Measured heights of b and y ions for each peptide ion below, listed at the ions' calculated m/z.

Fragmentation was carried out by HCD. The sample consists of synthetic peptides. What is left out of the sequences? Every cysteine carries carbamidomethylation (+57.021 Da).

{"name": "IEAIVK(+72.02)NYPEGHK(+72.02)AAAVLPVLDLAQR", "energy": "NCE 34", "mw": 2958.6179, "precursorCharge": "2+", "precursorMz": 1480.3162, "mz": [487.299,911.531,314.171,1336.795,243.134,1024.615,1265.758,175.119,1123.683,1194.720,1536.911,427.255,1957.087,374.215,602.326,303.178], "intensity": [100,88,83,45,36,36,28,27,26,23,21,20,20,14,11,8], "ion": ["y4","y8","b3","y13","b2","y9","y12","y1","y10","y11","y14","b4","y18","y3","y5","y2"]}

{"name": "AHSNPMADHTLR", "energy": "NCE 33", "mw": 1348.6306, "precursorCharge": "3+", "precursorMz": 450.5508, "mz": [209.103,712.374,526.310,470.737,410.178,389.251,940.467,175.119,641.337,843.414,263.658,288.203,507.231,296.135,422.211,254.119,356.690,321.172,638.271,824.336,527.759,571.275], "intensity": [100,99,79,68,62,51,48,45,44,39,26,15,14,10,9,6,6,6,5,4,3,3], "ion": ["b2","y6","y4","y8(2+)","b4","y3","y8","y1","y5","y7","y4(2+)","y2","b5","b3","y7(2+)","b5(2+)","y6(2+)","y5(2+)","b6","b8","y9(2+)","y10(2+)"]}

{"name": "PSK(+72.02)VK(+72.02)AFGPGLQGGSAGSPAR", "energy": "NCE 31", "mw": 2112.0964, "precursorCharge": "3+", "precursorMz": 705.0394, "mz": [759.374,887.433,484.277,175.119,558.299,902.498,577.799,755.430,487.262,343.209,684.393,702.353,557.301,606.310,645.331,706.383,385.208,959.520,1113.594,480.263,528.790,1057.538,1000.517,378.219,246.156,613.843,1154.591,444.220,1211.613,185.092,342.700,430.241,172.108,451.753,934.481,500.762,679.844,815.421,323.169,380.191,1226.678], "intensity": [100,58,38,37,30,26,25,24,23,21,17,16,15,15,13,13,12,10,10,10,10,9,8,8,8,8,8,7,5,5,5,5,4,4,2,2,2,2,2,1,1], "ion": ["y9","y10","b4","y1","y6","b7","y13(2+)","b6","y5","y3","b5","y8","b10(2+)","y14(2+)","y7","b13(2+)","b3","b8","b10","b8(2+)","b9(2+)","y12","y11","b6(2+)","y2","b11(2+)","y13","y10(2+)","y14","b2","b5(2+)","y4","y3(2+)","b7(2+)","b19(2+)","y11(2+)","y15(2+)","y17(2+)","y7(2+)","y9(2+)","b11"]}

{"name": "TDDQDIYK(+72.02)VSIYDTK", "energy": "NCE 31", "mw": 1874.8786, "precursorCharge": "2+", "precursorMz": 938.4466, "mz": [726.367,526.251,1188.615,825.435,575.194,248.160,217.082,1025.551,363.187,639.335,332.109,147.113,1416.726,1301.699,688.278,851.342,413.221,757.357,460.167,513.279,1051.458], "intensity": [100,91,90,79,77,67,57,52,40,34,30,26,18,18,17,12,10,7,6,5,2], "ion": ["y6","y4","y9","y7","b5","y2","b2","y8","y3","y5","b3","y1","y11","y10","b6","b7","y7(2+)","b12(2+)","b4","y8(2+)","b8"]}

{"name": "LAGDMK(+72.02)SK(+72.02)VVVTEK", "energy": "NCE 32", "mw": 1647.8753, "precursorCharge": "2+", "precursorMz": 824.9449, "mz": [147.113,961.556,377.203,476.271,185.128,575.340,276.155,674.408,1161.672,242.150,874.524,357.177,581.340,688.333,1464.761,488.217,646.860,768.403,1074.550,704.374,775.365,1292.713,1173.618,1272.687,1407.740,975.482,388.186], "intensity": [100,74,58,30,30,27,24,23,23,17,16,16,14,9,8,7,5,5,5,3,3,2,2,2,1,1,1], "ion": ["y1","y8","y3","y4","b2","y5","y2","y6","y9","b3","y7","b4","y9(2+)","b6","y12","b5","y10(2+)","y13(2+)","b9","y11(2+)","b7","y10","b10","b11","y11","b8","b7(2+)"]}